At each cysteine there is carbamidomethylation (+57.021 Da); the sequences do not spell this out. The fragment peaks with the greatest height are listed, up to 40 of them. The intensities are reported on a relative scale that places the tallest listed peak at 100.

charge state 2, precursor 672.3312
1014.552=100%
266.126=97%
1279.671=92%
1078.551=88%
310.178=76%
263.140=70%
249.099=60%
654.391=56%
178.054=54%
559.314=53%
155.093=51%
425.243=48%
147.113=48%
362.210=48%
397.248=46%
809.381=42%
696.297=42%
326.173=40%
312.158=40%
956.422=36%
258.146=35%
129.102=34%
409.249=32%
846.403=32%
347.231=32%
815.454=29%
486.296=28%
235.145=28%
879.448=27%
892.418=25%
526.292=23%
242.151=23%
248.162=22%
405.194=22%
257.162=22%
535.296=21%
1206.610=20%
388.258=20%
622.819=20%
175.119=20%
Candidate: HQAQACLM(ox)LQK 0.99
Mods: oxidation on M8 | Molecular formula: C55H94N18O17S2 | Intensity explained: 45% | Cleavages seen: 7 of 10 | Species: Mus musculus | Observed mass: 1342.648 Da | Order not fixed by the main ion series: A3-Q4, A5-C6, L9-Q10
Peak assignments: 1014.55 = y9-CH4SO, 266.13 = b2, 1078.55 = y9, 249.10 = b2-NH3, 147.11 = y1, 809.38 = b7, 696.30 = b6, 956.42 = b8, 258.15 = y2-NH3, 129.10 = y1-H2O, 815.45 = y7-CH4SO, 879.45 = y7, 892.42 = b8-CH4SO, 405.19 = b7 2+, 257.16 = y2-H2O, 535.30 = y4, 1206.61 = y10, 388.26 = y3

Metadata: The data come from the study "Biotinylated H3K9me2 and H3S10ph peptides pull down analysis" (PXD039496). The biological material was derived from Mus musculus. Recorded for this sample: strain: EGFP-SSC cell line; material: spermatogonial stem cell lysate; time: 48 h differentiation co-culture; extract: biotin-streptavidin peptide pull-down, on-bead digest. Cleavage enzyme: trypsin. Recorded on Orbitrap Fusion Lumos. Multiply charged fragments may be listed at their singly charged m/z, since the data were charge-deconvoluted.